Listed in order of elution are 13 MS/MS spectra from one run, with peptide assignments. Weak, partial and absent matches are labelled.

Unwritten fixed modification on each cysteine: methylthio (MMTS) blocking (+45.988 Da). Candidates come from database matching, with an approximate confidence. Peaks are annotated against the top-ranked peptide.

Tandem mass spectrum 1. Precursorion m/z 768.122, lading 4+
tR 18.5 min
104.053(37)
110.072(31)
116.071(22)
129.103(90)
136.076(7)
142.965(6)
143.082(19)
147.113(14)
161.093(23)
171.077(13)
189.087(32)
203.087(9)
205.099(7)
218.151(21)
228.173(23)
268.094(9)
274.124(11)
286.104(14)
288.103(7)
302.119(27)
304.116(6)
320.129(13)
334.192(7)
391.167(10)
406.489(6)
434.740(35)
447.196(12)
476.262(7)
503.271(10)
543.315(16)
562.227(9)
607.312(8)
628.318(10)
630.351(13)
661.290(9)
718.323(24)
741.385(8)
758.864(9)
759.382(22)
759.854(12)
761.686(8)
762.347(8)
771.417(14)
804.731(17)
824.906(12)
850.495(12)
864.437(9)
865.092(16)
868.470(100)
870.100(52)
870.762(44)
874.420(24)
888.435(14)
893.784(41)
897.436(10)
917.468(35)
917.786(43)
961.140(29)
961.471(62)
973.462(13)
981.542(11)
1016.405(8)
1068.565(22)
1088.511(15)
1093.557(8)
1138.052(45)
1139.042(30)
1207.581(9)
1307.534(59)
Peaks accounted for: y8 = 771.417, y9 +P = 868.470, y9++ = 434.740, y10++ +H = 503.271, y12++ +YS = 628.318, y17++ = 897.436, y18++ +Q = 961.471, y21++ +PQQ = 1138.052, y22+++ +H = 804.731, y24+++ +PV = 870.100, y25+++ +A = 893.784, y26+++ +A = 917.468, y27+++ +M = 961.140, b2 +ST = 189.087, b3 +M = 320.129, b4 +A = 391.167, y16-NH3++ = 824.906, y17-H2O++ = 888.435, b2-H2O = 171.077, b3-H2O = 302.119, b9-H2O = 874.420, a2 = 161.093, internal-AA = 143.082, internal-MA = 203.087, internal-MAA = 274.124, internal-PVH = 334.192, immonium M = 104.053, immonium H = 110.072, immonium Y = 136.076
Shortlist:
- STMAAPVHPQQQQQPNAYSHPPAAGAQTR (0.90)
Explained intensity: 52%
Order not fixed by the main ion series: S1-T2, P6-V7, P9-Q11, Q13-A17, Y18-S19, P22-R29

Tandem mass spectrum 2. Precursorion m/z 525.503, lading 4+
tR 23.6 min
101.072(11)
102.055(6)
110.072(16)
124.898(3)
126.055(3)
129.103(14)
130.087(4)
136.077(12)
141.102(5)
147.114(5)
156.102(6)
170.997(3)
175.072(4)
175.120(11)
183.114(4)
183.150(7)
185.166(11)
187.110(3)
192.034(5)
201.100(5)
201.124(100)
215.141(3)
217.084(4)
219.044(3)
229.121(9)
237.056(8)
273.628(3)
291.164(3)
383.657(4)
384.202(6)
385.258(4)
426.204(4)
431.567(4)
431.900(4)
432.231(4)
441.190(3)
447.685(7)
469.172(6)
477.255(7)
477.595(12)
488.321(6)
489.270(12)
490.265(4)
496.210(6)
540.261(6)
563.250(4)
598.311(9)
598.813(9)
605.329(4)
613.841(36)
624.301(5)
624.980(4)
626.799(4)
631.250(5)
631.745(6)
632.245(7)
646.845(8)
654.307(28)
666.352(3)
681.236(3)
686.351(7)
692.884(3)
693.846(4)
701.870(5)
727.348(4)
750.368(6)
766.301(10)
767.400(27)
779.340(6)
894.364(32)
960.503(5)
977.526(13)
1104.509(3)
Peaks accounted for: y1 +R = 175.120, y4 +NNH = 540.261, y5 +N = 654.307, y6 +L = 767.400, y6++ = 384.202, y8 +PL = 977.526, y8++ = 489.270, y12++ = 701.870, y16+++ = 624.301, b2 +DI = 229.121, y6-NH3 = 750.368, y7-NH3++ = 432.231, y8-NH3 = 960.503, a2 = 201.124, internal-DSEH = 469.172, immonium Q = 101.072, immonium E = 102.055, immonium H = 110.072
Shortlist:
- DIDSEHPEAQPLLNNNHR (0.90)
Explained intensity: 44%
Order not fixed by the main ion series: D1-I2, D3-H6, P7-Q10, P11-L12, N15-H17

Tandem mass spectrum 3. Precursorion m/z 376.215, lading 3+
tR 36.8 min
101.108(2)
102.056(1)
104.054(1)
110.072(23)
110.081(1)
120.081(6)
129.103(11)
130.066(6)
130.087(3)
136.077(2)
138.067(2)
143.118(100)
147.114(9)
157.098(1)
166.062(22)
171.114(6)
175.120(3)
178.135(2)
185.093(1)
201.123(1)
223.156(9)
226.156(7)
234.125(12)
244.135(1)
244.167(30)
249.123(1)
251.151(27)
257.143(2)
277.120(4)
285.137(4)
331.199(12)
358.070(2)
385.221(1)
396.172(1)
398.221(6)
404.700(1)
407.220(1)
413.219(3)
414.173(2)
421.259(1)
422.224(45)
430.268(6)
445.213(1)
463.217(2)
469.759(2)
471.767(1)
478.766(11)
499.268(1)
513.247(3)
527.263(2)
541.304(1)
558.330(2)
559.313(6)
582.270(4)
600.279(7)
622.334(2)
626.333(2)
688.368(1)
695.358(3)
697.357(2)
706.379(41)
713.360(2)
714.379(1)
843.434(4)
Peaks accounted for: y1 +K = 147.114, y2 +P = 244.167, y3 +S = 331.199, y4 +V = 430.268, y5 +E = 559.313, y6 +F = 706.379, y7 +H = 843.434, y7++ = 422.224, y8++ +I = 478.766, b2 +GI = 171.114, b4 +IH = 421.259, y1-H2O = 129.103, y1-NH3 = 130.087, y2-H2O = 226.156, y3-H2O++ = 157.098, y5-H2O = 541.304, y6-H2O = 688.368, y7-H2O++ = 413.219, y8-H2O++ = 469.759, a2 = 143.118, internal-SP = 185.093, internal-IH-CO = 223.156, internal-FE-CO = 249.123, internal-IH = 251.151, internal-HF-CO = 257.143, internal-FE = 277.120, internal-HF = 285.137, internal-IHF = 398.221, internal-FEVS = 463.217, internal-HFEV = 513.247, internal-IHFE = 527.263, immonium K = 101.108, immonium E = 102.056, immonium H = 110.072, immonium F = 120.081
Shortlist:
- GIIHFEVSPK (0.99)
Explained intensity: 81%
Order not fixed by the main ion series: G1-I2

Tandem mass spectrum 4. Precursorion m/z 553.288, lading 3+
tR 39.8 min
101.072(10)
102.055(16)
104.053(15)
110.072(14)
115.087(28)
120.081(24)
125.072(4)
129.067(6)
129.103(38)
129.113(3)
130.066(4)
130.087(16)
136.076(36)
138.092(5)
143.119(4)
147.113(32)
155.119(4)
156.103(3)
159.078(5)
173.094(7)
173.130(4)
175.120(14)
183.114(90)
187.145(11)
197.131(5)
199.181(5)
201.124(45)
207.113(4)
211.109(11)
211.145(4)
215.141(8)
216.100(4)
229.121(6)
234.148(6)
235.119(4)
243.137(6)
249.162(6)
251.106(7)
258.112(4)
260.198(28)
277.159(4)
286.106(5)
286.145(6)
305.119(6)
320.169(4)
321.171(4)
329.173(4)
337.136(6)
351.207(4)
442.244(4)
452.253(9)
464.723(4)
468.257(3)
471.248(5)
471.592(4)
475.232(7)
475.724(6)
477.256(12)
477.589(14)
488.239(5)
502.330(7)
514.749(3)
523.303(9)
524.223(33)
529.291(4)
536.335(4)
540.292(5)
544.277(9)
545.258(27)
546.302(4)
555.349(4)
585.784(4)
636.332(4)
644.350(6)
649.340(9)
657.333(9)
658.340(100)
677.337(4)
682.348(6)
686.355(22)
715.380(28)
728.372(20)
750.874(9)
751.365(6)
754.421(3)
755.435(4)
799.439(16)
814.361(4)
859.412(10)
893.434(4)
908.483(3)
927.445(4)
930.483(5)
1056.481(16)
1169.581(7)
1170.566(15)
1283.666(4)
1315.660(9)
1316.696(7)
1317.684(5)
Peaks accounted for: y1 +K = 147.113, y3 +GF = 351.207, y4 +T = 452.253, y6 +YA = 686.355, y7 +L = 799.439, y8 +M = 930.483, b5 = 442.244, b7 +SQ = 657.333, b7++ = 329.173, b8 +A = 728.372, b9 +M = 859.412, y1-H2O = 129.103, y1-NH3 = 130.087, y2-NH3 = 277.159, b7-H2O++ = 320.169, internal-GAS = 216.100, immonium Q = 101.072, immonium M = 104.053, immonium F = 120.081, immonium Y = 136.076
Shortlist:
- KGQGASQAMLYATGFK (0.90)
Explained intensity: 25%
Order not fixed by the main ion series: K1-A5, S6-Q7, Y11-A12, G14-F15

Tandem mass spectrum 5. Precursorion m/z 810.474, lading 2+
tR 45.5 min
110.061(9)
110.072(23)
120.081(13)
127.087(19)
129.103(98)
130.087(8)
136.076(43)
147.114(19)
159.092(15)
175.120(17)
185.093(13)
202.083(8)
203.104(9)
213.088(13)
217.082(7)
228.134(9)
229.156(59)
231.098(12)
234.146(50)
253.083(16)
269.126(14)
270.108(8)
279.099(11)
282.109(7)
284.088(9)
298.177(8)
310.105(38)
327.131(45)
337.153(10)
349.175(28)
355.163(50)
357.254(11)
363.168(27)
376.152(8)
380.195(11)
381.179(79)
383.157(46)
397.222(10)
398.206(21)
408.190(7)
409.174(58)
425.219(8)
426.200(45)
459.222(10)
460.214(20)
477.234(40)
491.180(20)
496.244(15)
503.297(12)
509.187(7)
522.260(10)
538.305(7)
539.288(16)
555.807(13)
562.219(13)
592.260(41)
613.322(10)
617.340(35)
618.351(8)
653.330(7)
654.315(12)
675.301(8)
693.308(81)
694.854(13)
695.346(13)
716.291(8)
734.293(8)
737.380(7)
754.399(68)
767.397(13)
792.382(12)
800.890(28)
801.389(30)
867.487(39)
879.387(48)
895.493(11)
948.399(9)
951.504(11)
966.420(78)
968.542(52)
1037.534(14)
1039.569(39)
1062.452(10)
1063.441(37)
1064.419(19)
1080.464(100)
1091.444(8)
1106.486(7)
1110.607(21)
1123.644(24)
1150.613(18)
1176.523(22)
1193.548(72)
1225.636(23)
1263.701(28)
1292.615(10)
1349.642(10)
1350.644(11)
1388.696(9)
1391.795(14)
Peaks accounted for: y2 +PL = 229.156, y3 +K = 357.254, y10 = 1123.644, b10 = 1037.534, b11 +I = 1150.613, b12 +I = 1263.701, b13 +K = 1391.795
Shortlist:
- KAPSLPEGQEIIKPL (0.50)

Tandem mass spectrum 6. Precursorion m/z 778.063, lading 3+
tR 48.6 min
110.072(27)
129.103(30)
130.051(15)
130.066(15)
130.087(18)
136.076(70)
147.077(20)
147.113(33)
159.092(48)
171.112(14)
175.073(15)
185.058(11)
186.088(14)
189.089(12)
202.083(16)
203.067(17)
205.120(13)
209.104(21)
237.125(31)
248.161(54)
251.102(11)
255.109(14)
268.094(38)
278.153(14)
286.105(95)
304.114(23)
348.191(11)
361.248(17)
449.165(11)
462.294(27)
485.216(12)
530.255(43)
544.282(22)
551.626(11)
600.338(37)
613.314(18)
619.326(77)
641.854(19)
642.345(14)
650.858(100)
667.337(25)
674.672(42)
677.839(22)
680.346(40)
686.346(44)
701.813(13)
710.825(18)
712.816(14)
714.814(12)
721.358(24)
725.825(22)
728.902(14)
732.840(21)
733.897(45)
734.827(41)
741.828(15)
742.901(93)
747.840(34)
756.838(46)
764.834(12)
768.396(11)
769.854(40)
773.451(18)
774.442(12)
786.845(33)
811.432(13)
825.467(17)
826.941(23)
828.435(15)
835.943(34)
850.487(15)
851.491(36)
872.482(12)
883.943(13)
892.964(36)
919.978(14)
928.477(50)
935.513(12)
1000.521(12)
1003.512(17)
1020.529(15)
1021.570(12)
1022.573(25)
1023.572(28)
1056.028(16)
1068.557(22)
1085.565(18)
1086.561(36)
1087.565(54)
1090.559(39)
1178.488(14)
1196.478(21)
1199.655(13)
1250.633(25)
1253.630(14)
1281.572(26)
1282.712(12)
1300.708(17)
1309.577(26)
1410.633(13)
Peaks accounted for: y2 +VS = 205.120, b2 +HA = 209.104, b7 = 773.451, b11 = 1199.655, b11++ = 600.338, b12 +T = 1300.708, b12++ = 650.858, b14++ +PS = 742.901, b15++ +W = 835.943, b16++ +N = 892.964, b17++ +A = 928.477, y6-H2O = 530.255, y19-NH3++ = 1003.512, b6-H2O = 642.345, b12-H2O = 1282.712, b12-H2O++ = 641.854, b14-H2O++ = 733.897, b15-H2O++ = 826.941, b17-NH3++ = 919.978, b20-NH3++ = 1056.028, internal-PSWN = 485.216, immonium H = 110.072, immonium W = 159.092
Shortlist:
- HATRPPLPTLDTPSWNANSAVS (0.90)
Explained intensity: 28%
Order not fixed by the main ion series: H1-A2, T3-L7, P8-D11, P13-S14, N18-A20, V21-S22

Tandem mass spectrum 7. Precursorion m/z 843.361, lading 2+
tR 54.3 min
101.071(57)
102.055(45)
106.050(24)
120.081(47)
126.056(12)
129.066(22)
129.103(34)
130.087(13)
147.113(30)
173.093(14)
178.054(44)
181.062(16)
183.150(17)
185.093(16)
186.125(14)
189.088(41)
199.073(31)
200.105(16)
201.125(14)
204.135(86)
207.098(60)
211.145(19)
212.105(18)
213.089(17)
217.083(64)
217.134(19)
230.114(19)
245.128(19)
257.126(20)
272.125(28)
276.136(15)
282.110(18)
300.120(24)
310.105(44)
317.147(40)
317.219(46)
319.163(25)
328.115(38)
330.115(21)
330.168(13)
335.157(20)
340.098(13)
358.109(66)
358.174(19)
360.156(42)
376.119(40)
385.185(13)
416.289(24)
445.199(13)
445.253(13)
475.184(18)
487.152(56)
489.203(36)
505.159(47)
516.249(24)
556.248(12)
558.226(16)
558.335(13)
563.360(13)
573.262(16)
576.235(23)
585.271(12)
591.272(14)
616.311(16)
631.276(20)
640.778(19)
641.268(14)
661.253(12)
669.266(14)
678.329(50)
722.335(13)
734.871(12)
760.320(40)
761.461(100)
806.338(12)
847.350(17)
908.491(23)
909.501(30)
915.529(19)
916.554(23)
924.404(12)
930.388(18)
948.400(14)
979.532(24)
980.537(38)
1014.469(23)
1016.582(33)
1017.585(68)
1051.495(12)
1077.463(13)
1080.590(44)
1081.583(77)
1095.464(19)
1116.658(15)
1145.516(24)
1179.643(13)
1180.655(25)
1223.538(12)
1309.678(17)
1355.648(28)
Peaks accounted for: y1 +S = 106.050, y2 +T = 207.098, y3 +Q = 335.157, y6 +QGA = 591.272, b3 +VGD = 272.125, b5 +PF = 516.249, b6 +D = 631.276, b7 +E = 760.320, b8 +S = 847.350, b9 +T = 948.400, b10 +F = 1095.464, b11 +Q = 1223.538, y2-H2O = 189.088, y3-H2O = 317.147, y6-H2O = 573.262, b9-H2O = 930.388, b10-H2O = 1077.463, a2 = 129.103, immonium Q = 101.071, immonium E = 102.055, immonium F = 120.081
Shortlist:
- VGDPFDESTFQGAQTS (0.90)
Explained intensity: 22%
Order not fixed by the main ion series: V1-D3, P4-F5, G12-A13

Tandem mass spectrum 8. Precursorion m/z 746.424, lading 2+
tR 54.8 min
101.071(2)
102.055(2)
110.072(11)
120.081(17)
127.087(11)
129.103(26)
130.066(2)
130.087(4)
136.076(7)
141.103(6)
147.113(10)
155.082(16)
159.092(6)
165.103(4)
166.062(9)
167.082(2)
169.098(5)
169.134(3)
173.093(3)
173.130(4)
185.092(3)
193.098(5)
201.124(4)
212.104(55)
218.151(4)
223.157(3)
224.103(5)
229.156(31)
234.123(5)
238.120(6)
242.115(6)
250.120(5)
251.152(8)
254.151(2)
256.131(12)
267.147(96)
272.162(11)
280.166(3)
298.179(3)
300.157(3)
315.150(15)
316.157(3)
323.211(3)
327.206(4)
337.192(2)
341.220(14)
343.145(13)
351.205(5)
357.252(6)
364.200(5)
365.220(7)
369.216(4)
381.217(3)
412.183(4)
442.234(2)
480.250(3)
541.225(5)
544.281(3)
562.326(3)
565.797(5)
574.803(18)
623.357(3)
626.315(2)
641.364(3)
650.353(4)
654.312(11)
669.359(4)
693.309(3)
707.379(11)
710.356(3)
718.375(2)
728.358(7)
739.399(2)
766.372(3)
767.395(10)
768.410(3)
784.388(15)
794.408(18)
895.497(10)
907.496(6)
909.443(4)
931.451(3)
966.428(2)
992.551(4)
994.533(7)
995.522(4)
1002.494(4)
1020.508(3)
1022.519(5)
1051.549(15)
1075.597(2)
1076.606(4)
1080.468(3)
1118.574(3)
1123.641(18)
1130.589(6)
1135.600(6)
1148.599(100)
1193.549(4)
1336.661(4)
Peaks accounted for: y2 +PL = 229.156, y3 +K = 357.252, y10 = 1123.641, y10++ = 562.326, b2 +AP = 169.098, b3 +S = 256.131, b4 +L = 369.216, b9 = 909.443, b10 +I = 1022.519, b11 +I = 1135.600, b3-H2O = 238.120, b4-H2O = 351.205, b11-NH3 = 1118.574, a2 = 141.103, a4 = 341.220, a10 = 994.533, immonium Q = 101.071, immonium E = 102.055
Shortlist:
- APSLPEGQEIIKPL (0.85)
Explained intensity: 16%
Order not fixed by the main ion series: A1-P2, P5-E9, P13-L14

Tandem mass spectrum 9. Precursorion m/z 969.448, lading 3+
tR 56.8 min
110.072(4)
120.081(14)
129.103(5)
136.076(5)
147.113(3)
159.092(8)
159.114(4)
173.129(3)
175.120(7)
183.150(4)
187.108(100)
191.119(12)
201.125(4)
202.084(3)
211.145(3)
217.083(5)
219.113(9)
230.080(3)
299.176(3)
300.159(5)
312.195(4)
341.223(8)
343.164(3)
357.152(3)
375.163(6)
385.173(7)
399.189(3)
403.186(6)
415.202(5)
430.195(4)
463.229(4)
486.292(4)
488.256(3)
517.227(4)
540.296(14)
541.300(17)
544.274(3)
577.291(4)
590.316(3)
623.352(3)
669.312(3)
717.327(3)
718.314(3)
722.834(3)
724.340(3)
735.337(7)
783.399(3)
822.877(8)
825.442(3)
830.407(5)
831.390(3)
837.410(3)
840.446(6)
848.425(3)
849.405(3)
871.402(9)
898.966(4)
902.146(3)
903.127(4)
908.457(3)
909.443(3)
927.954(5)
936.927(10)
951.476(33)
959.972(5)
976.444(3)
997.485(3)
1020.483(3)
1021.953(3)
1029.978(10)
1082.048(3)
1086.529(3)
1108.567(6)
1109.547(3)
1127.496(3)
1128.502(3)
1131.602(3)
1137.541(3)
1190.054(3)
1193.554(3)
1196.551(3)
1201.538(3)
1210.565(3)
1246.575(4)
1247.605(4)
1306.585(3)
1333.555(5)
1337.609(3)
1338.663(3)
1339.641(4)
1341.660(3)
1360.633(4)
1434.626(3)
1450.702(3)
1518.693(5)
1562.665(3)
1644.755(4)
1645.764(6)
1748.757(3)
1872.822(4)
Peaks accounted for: y2 +PA = 187.108, y4 +PM = 415.202, y19++ = 1029.978, y20++ +I = 1086.529, b2 +AF = 219.113, b7 = 735.337, b8 +I = 848.425, b23++ = 1246.575, b25++ +PM = 1360.633, b4-H2O = 375.163, b5-H2O = 488.256, b7-H2O = 717.327, b7-NH3 = 718.314, b8-H2O = 830.407, b8-NH3 = 831.390, b19-H2O++ = 1020.483, b21-H2O++ = 1137.541, a2 = 191.119, internal-PIT = 312.195, internal-LND = 343.164, internal-SLND = 430.195, immonium H = 110.072, immonium F = 120.081
Shortlist:
- AFSSLNDIPITPSHDNNPHSFAEPMPA (0.60)

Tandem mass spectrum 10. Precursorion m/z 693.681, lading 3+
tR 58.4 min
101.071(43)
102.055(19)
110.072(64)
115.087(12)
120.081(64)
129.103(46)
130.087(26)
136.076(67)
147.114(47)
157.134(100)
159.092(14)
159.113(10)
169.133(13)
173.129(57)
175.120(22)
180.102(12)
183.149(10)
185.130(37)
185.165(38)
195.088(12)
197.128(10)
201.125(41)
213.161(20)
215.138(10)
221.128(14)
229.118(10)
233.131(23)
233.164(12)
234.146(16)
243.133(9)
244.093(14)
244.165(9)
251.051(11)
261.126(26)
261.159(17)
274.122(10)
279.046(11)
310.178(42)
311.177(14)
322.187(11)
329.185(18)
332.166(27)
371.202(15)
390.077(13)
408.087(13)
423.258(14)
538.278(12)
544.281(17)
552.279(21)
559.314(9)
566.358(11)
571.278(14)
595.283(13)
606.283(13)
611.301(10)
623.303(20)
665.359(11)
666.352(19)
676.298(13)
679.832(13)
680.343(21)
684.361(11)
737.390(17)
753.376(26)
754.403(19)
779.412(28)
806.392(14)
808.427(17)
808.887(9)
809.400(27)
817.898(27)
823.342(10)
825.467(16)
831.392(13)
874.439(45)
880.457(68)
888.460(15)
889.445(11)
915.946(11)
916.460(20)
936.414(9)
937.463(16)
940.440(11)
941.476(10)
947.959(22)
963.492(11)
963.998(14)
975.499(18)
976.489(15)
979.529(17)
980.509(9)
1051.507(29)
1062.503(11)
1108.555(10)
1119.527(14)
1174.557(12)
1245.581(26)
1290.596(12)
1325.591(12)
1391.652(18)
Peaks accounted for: y1 +K = 147.114, y2 +Y = 310.178, y3 +I = 423.258, y5 +QD = 666.352, y6 +A = 737.390, y7 +A = 808.427, y8 +E = 937.463, y9 +N = 1051.507, y11 +GH = 1245.581, y11++ = 623.303, y12++ +L = 679.832, y13++ +F = 753.376, y14++ +E = 817.898, y15++ +L = 874.439, y16++ +M[+15.9949] = 947.959, b2 +AL = 185.130, b3 +M[+15.9949] = 332.166, y1-H2O = 129.103, y1-NH3 = 130.087, y14-H2O++ = 808.887, y14-NH3++ = 809.400, a2 = 157.134, immonium Q = 101.071, immonium E = 102.055, immonium H = 110.072, immonium F = 120.081, immonium Y = 136.076
Shortlist:
- ALM[+15.9949]LEFLGHNEAAQDIYK (0.99)
Explained intensity: 44%
Order not fixed by the main ion series: A1-L2, G8-H9, Q14-D15

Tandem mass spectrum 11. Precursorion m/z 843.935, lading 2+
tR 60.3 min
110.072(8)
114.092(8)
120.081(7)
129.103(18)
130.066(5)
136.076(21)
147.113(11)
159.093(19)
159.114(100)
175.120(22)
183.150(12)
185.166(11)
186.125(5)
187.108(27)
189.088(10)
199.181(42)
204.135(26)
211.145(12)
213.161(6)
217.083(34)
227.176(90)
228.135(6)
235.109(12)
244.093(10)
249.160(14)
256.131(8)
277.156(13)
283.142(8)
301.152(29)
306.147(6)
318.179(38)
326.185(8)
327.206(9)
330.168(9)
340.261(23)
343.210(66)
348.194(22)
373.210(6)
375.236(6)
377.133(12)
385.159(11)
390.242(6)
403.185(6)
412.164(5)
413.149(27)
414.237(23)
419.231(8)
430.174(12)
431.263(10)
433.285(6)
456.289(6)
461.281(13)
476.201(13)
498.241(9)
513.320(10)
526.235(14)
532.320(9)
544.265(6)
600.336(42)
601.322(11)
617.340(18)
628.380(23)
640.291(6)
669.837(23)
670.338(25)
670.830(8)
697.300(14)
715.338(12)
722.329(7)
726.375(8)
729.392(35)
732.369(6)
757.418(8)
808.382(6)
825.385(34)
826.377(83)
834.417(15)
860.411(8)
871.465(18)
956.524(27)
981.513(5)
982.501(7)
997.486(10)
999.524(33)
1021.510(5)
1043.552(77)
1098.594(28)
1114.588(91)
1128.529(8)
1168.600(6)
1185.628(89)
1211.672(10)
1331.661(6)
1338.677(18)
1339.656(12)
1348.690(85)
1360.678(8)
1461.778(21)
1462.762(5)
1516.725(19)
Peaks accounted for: y1 +R = 175.120, y3 +LS = 375.236, y6 +PGV = 628.380, y7 +E = 757.418, y8 +N = 871.465, y9 +Q = 999.524, y10 +V = 1098.594, y11 +L = 1211.672, y12 +C = 1360.678, b2 +VL = 213.161, b3 +N = 327.206, b4 +C = 476.201, y4-H2O = 456.289, y5-H2O = 513.320, y9-H2O = 981.513, y9-NH3 = 982.501, b6-H2O = 670.338, a2 = 185.166
Shortlist:
- VLNCLVQNEPGVLSR (0.90)
Explained intensity: 12%
Order not fixed by the main ion series: V1-L2, P10-V12, L13-S14

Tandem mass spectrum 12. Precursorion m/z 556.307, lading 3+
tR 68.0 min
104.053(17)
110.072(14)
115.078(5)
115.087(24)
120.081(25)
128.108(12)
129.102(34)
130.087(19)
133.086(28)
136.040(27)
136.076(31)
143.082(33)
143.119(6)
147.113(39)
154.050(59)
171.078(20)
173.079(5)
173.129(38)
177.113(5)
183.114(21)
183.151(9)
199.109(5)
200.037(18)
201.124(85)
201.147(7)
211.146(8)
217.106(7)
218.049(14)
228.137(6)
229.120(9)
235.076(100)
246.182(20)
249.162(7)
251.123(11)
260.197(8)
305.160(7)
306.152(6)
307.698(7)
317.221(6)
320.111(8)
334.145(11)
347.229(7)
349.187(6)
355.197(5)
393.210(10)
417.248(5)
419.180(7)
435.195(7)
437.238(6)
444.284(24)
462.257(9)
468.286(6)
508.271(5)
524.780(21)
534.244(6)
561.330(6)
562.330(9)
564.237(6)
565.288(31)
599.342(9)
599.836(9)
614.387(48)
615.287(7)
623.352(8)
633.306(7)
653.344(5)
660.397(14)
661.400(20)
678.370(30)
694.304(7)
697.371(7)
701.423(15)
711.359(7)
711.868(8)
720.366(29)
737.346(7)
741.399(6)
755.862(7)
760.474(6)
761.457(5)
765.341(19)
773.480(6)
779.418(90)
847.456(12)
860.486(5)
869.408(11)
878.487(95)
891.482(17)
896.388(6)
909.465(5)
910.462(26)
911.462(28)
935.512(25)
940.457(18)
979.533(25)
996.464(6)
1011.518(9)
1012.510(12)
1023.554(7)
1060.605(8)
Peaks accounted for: y1 +K = 147.113, y2 +I = 260.197, y3 +G = 317.221, y6 +PSL = 614.387, y6++ = 307.698, y10 = 1060.605, y11++ +H = 599.342, b2 +AA = 143.082, b8 = 869.408, b9 +A = 940.457, y1-H2O = 129.102, y1-NH3 = 130.087, a2 = 115.087, immonium H = 110.072, immonium F = 120.081
Shortlist:
- AADVIHDFAIPSLGIK (0.90)
Explained intensity: 18%
Order not fixed by the main ion series: D3-I5, D7-F8, P11-L13

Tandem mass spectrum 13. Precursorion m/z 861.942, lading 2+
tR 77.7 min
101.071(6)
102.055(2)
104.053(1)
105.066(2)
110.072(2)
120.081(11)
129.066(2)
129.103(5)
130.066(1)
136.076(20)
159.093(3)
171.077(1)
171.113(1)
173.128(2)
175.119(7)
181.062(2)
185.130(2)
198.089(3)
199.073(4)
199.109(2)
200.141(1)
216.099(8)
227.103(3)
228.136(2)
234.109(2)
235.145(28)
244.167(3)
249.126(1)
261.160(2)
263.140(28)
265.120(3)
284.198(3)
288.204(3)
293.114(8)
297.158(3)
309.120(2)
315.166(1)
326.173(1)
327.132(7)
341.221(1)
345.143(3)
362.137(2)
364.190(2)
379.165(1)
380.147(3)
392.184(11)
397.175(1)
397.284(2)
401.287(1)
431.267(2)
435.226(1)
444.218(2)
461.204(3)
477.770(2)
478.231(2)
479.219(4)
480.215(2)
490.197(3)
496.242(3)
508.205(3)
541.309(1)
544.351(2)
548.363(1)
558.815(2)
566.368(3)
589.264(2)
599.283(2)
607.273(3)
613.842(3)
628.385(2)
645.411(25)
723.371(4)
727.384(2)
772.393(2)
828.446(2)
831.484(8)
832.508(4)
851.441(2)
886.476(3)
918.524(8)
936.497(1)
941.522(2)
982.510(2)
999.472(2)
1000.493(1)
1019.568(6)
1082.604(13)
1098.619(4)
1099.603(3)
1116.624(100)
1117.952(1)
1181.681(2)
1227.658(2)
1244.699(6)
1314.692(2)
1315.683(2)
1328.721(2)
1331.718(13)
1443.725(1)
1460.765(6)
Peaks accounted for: y1 +R = 175.119, y2 +L = 288.204, y3 +L = 401.287, y4 +F = 548.363, y5 +P = 645.411, y6 +W = 831.484, y7 +S = 918.524, y8 +T = 1019.568, y9 +P = 1116.624, y9++ = 558.815, y10 +Q = 1244.699, y11 +S = 1331.718, y12 +E = 1460.765, b2 +VY = 263.140, b3 +E = 392.184, b4 +S = 479.219, b5 +Q = 607.273, y5-NH3 = 628.385, y9-H2O = 1098.619, y9-NH3 = 1099.603, y10-NH3 = 1227.658, y10-H2O++ = 613.842, y11-NH3 = 1314.692, y12-NH3 = 1443.725, b4-H2O = 461.204, b5-H2O = 589.264, a2 = 235.145, a3 = 364.190, internal-PT-CO = 171.113, internal-SQ-H2O = 198.089, internal-PT = 199.109, internal-SQ = 216.099, internal-FL = 261.160, internal-YE-CO = 265.120, internal-YE = 293.114, internal-ESQ-H2O = 327.132, internal-ESQ = 345.143, internal-YES-H2O = 362.137, internal-YES = 380.147, internal-YESQ = 508.205, immonium Q = 101.071, immonium E = 102.055, immonium F = 120.081, immonium Y = 136.076, immonium W = 159.093
Shortlist:
- VYESQPTSWPFLLR (0.99)
Explained intensity: 75%
Order not fixed by the main ion series: V1-Y2

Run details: Source species: Saccharomyces cerevisiae. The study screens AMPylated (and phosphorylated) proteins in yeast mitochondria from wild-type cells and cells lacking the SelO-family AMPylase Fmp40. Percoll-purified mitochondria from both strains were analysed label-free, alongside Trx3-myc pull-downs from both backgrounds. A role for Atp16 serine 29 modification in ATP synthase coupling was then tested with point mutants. Experimental condition: material: mitochondria; method: Orbitrap Exploris 480, DDA positive mode. Enzyme used for proteolysis: trypsin.